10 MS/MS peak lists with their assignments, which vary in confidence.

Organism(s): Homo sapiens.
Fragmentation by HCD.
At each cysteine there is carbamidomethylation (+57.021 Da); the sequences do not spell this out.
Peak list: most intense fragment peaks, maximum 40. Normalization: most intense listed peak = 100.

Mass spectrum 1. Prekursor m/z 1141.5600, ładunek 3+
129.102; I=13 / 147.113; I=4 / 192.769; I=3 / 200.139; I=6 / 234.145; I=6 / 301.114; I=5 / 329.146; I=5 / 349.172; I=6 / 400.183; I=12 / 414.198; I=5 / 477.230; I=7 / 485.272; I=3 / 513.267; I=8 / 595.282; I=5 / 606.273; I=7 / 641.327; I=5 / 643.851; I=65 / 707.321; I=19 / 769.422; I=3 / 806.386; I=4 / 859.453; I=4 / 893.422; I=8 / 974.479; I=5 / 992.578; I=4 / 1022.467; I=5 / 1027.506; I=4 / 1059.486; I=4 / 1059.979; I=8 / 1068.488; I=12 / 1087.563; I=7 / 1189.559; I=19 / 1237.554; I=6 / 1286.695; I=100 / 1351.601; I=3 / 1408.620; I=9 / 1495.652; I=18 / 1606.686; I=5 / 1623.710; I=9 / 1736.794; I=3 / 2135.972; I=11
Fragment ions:
147.11 y1 +K
234.15 y2 +S
349.17 y3 +D
477.23 y4 +Q
606.27 y5 +E
707.32 y6 +T
806.39 y7 +V
893.42 y8 +S
1022.47 y9 +E
1237.55 y11 +SQ
1351.60 y12 +N
1408.62 y13 +G
1495.65 y14 +S
1623.71 y15 +Q
1736.79 y16 +L
2135.97 y20
1068.49 y20(2+)
1286.70 b10
643.85 b10(2+)
129.10 y1-H2O
1606.69 y15-NH3
1059.49 y20-H2O(2+)
1059.98 y20-NH3(2+)
200.14 int AK
301.11 int DNA
329.15 int VDN
400.18 int VDNA
414.20 int DNAL
Match: YPREAKVQWKVDNALQSGNSQESVTEQDSK picked at isotope +1, fairly confident
Calculated mass: 3420.6546 Da | Bonds covered: 16 of 29 | Measured neutral mass: 3421.658 Da (M+1 peak) | Order not fixed by the main ion series: Y1-K10, V11-A14, S20-Q21

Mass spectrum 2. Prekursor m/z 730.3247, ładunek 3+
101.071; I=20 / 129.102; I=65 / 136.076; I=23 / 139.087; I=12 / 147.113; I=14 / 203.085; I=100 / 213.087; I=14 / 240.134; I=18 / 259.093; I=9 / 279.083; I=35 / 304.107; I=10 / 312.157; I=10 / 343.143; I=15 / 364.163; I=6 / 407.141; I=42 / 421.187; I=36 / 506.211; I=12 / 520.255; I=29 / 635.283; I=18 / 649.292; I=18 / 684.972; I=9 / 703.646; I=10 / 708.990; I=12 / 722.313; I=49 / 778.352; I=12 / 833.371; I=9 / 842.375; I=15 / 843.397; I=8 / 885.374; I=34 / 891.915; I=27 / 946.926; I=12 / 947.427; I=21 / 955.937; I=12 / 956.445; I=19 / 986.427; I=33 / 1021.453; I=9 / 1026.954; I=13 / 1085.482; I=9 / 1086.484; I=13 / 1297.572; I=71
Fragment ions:
147.11 y1 +K
364.16 y3 +GC
421.19 y4 +G
520.26 y5 +V
635.28 y6 +D
722.31 y7 +S
885.37 y8 +Y
986.43 y9 +T
1085.48 y10 +V
1297.57 y12 +PD
649.29 y12(2+)
842.38 y15(2+) +EEK
891.92 y16(2+) +V
955.94 y17(2+) +Q
1021.45 y18(2+) +M
279.08 b2 +M[Oxidation]M
407.14 b3 +Q
506.21 b4 +V
129.10 y1-H2O
833.37 y15-H2O(2+)
946.93 y17-H2O(2+)
947.43 y17-NH3(2+)
343.14 b3-CH4SO
708.99 p-CH4SO(3+)
213.09 int PD
259.09 int EE
312.16 int PDV
101.07 imm(Q)
136.08 imm(Y)
956.45 y17(2+)+i
Match: M[Oxidation]MQVEEKPDVTYSDVGGCK, leaning; else MM[Oxidation]QVEEKPDVTYSDVGGCK, doubtful
Same sequence; the site is what is uncertain.
Protein's organism: Homo sapiens | Measured neutral mass: 2187.952 Da

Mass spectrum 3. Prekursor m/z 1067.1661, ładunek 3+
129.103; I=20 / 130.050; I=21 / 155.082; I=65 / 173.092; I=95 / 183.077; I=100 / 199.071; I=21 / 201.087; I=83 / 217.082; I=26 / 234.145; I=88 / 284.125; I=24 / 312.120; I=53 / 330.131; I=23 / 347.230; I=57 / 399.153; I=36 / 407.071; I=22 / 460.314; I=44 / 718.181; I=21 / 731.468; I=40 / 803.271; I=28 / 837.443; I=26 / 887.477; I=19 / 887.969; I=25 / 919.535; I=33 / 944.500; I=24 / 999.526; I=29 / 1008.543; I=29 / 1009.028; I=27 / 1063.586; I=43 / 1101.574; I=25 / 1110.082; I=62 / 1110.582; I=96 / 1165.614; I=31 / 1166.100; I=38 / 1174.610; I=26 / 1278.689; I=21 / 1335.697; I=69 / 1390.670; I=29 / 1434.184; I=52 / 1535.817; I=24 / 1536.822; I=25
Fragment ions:
234.15 y2 +SK
347.23 y3 +I
460.31 y4 +L
731.47 y7 +GTL
919.54 y9 +GM
1063.59 y11 +GS
1335.70 y15
1535.82 y17 +SL
1110.08 y23(2+)
1174.61 y24(2+) +Q[Deamidated]
217.08 b2 +SE
129.10 y1-H2O
999.53 y21-NH3(2+)
1101.57 y23-NH3(2+)
1166.10 y24-NH3(2+)
199.07 b2-H2O
1110.58 y23(2+)+i
1536.82 y17+i
Match: SESCDCLQ[Deamidated]GFQLTHSLGGGTGSGMGTLLISK, tentative; else SESCDCLQGFQ[Deamidated]LTHSLGGGTGSGMGTLLISK, tentative
Same sequence; the site is what is uncertain.
Measured neutral mass: 3198.476 Da

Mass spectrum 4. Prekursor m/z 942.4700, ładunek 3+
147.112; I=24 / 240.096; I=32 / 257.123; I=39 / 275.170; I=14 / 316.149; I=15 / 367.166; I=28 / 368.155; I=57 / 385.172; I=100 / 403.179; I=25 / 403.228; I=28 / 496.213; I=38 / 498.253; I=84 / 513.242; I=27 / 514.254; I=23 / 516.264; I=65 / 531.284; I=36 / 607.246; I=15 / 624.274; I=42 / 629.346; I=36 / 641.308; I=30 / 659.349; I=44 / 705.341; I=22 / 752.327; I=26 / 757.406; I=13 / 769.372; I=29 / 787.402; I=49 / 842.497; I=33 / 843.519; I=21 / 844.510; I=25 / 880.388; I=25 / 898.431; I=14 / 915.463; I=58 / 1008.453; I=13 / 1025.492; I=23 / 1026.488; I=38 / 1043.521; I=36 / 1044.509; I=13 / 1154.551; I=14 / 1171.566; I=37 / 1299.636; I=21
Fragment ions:
1171.57 y9
257.12 y2-H2O
513.24 y4-H2O
Match: LQ[Deamidated]QLHLQHRHPHQQQQQQQQQQ, doubtful; else LQQ[Deamidated]LHLQHRHPHQQQQQQQQQQ, doubtful
Same sequence; the site is what is uncertain.
Measured neutral mass: 2824.388 Da

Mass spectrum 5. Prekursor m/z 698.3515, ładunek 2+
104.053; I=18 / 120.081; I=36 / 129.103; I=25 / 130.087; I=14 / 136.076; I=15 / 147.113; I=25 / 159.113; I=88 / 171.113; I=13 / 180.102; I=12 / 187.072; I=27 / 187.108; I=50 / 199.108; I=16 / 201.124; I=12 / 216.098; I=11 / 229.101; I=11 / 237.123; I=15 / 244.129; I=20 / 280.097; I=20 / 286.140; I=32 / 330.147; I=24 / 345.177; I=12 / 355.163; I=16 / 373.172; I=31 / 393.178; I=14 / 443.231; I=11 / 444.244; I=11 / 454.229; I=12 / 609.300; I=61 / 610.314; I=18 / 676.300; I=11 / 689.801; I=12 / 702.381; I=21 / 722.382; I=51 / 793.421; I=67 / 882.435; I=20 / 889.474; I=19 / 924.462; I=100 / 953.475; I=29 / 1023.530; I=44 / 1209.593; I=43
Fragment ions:
609.30 y5
722.38 y6 +I
793.42 y7 +A
924.46 y8 +M
1023.53 y9 +V
1209.59 y11 +GE
187.11 b2 +SV
244.13 b3 +G
373.17 b4 +E
355.16 b4-H2O
454.23 b5-H2O
159.11 a2
345.18 a4
171.11 int IG
187.07 int GE
286.14 int VGE
104.05 imm(M)
120.08 imm(F)
Match: SVGEVMAIGRTFE, confident
Calculated mass: 1394.6864 Da | Bonds covered: 7 of 12 | Protein's organism: Homo sapiens | Measured neutral mass: 1394.688 Da | Order not fixed by the main ion series: S1-V2, G9-E13

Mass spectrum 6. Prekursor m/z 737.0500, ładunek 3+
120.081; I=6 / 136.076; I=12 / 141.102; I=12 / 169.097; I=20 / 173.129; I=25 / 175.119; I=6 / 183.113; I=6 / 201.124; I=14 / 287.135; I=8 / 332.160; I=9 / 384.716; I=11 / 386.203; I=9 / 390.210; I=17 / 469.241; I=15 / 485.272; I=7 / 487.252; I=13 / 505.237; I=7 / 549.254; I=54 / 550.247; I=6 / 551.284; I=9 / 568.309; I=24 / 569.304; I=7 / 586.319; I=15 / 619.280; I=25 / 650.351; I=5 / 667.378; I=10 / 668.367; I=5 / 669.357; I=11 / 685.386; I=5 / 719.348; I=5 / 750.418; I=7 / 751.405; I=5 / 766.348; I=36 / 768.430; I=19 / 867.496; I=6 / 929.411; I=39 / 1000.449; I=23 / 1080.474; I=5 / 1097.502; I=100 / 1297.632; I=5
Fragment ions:
175.12 y1 +R
390.21 y3 +SQ
505.24 y4 +D
619.28 y5 +N
766.35 y6 +F
929.41 y7 +Y
1000.45 y8 +A
1097.50 y9 +P
549.25 y9(2+)
1080.47 y9-NH3
141.10 int PA-CO
169.10 int PA
173.13 int TV-CO
183.11 int TV-H2O
201.12 int TV
287.14 int TNA
332.16 int PAY
386.20 int VTNA
120.08 imm(F)
136.08 imm(Y)
Match: [Acetyl]-GKTVTNAVVTVPAYFNDSQR, fairly confident
Calculated mass: 2208.1175 Da | Bonds covered: 8 of 19 | Protein's organism: Homo sapiens | Measured neutral mass: 2208.128 Da | Order not fixed by the main ion series: G1-V11, S18-Q19

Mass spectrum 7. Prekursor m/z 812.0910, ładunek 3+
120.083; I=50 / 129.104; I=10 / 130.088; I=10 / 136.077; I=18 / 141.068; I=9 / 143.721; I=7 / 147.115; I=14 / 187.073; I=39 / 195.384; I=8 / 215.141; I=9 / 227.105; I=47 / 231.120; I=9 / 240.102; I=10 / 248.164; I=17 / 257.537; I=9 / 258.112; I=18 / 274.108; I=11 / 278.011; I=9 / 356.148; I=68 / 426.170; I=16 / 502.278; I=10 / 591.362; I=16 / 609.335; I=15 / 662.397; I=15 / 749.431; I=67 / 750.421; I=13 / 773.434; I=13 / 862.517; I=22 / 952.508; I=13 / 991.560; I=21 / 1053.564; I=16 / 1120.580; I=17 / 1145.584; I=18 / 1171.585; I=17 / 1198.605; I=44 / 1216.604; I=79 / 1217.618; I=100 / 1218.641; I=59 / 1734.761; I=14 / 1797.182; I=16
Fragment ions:
147.12 y1 +K
248.16 y2 +T
591.36 y5 +MVL
662.40 y6 +A
749.43 y7 +S
862.52 y8 +I
991.56 y9 +E
609.34 y11(2+) +PE
1217.62 b12
129.10 y1-H2O
130.09 y1-NH3
356.15 int PEE
120.08 imm(F)
Match: [Acetyl]-VDIGGGQTKTFAPEEISAMVLTK, fairly confident
Calculated mass: 2433.2461 Da | Bonds covered: 8 of 22 | Protein's organism: Homo sapiens | Measured neutral mass: 2433.251 Da | Order not fixed by the main ion series: V1-A12, P13-E14, M19-L21

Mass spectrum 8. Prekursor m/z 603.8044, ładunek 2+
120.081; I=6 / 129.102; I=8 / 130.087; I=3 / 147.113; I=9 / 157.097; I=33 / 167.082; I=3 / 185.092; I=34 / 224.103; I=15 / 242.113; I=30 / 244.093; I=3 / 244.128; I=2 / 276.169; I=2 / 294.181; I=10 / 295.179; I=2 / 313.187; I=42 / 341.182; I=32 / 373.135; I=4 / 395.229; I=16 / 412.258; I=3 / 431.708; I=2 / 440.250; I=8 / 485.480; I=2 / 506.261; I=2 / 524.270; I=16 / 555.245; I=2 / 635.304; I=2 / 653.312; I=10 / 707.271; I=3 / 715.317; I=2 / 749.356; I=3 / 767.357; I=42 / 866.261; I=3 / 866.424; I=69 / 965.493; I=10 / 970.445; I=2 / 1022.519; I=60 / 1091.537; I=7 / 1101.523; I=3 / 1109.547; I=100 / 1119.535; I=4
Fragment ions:
147.11 y1 +K
294.18 y2 +F
395.23 y3 +T
524.27 y4 +E
653.31 y5 +E
767.36 y6 +N
866.42 y7 +V
965.49 y8 +V
1022.52 y9 +G
1109.55 y10 +S
185.09 b2 +PS
242.11 b3 +G
341.18 b4 +V
440.25 b5 +V
129.10 y1-H2O
130.09 y1-NH3
276.17 y2-H2O
506.26 y4-H2O
635.30 y5-H2O
1091.54 y10-H2O
167.08 b2-H2O
224.10 b3-H2O
157.10 a2
313.19 a4
412.26 a5
244.09 int NE
244.13 int SGV
373.14 int NEE
120.08 imm(F)
Match: PSGVVNEETFK, confident
Calculated mass: 1205.5928 Da | Bonds covered: 10 of 10 | Protein's organism: Homo sapiens | Measured neutral mass: 1205.594 Da | Order not fixed by the main ion series: none

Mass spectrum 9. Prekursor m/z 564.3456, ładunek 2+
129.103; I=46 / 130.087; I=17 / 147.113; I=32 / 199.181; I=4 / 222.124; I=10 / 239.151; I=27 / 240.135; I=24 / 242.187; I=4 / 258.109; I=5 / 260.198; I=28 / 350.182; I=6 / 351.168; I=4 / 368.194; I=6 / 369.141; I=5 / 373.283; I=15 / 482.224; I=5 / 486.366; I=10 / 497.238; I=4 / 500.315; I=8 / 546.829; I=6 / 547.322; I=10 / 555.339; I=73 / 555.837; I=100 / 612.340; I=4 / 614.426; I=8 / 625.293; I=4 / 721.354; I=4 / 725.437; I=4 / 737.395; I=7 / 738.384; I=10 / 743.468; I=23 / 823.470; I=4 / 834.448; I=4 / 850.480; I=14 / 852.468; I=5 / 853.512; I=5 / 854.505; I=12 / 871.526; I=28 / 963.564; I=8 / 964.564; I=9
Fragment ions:
147.11 y1 +K
260.20 y2 +L
373.28 y3 +L
486.37 y4 +L
614.43 y5 +Q
743.47 y6 +E
871.53 y7 +Q
500.32 y8(2+) +K
129.10 y1-H2O
130.09 y1-NH3
242.19 y2-H2O
853.51 y7-H2O
854.51 y7-NH3
239.15 b2-H2O
240.14 b2-NH3
368.19 b3-NH3
497.24 b4-NH3
625.29 b5-NH3
737.40 b6-H2O
738.38 b6-NH3
850.48 b7-H2O
963.56 b8-H2O
555.34 p-H2O(2+)
555.84 p-NH3(2+)
258.11 int QE
964.56 b8-H2O+i
Match: QKQEQLLLK, confident
Calculated mass: 1126.6710 Da | Bonds covered: 8 of 8 | Protein's organism: Homo sapiens | Measured neutral mass: 1126.677 Da | Order not fixed by the main ion series: none

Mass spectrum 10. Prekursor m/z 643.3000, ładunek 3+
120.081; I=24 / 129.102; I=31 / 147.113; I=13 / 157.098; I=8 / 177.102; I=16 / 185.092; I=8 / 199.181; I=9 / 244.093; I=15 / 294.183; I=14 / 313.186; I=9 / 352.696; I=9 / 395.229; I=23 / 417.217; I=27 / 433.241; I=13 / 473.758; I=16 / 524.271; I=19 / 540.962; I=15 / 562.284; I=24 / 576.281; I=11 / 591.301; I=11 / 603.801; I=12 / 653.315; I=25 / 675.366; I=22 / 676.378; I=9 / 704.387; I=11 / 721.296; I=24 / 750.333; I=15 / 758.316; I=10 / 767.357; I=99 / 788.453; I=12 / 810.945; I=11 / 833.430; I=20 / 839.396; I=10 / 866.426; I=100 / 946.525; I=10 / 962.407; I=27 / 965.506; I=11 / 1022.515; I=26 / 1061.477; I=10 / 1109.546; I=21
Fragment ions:
147.11 y1 +K
294.18 y2 +F
395.23 y3 +T
524.27 y4 +E
653.32 y5 +E
767.36 y6 +N
866.43 y7 +V
1022.52 y9 +GV
1109.55 y10 +S
603.80 y11(2+) +P
129.10 y1-H2O
750.33 y6-NH3
157.10 int GV
185.09 int PS
244.09 int NE
313.19 int VVN
120.08 imm(F)
Match: [Carbamyl]-FKNECPSGVVNEETFK, confident
Calculated mass: 1926.8782 Da | Bonds covered: 10 of 15 | Protein's organism: Homo sapiens | Measured neutral mass: 1926.878 Da | Order not fixed by the main ion series: F1-C5, G8-V9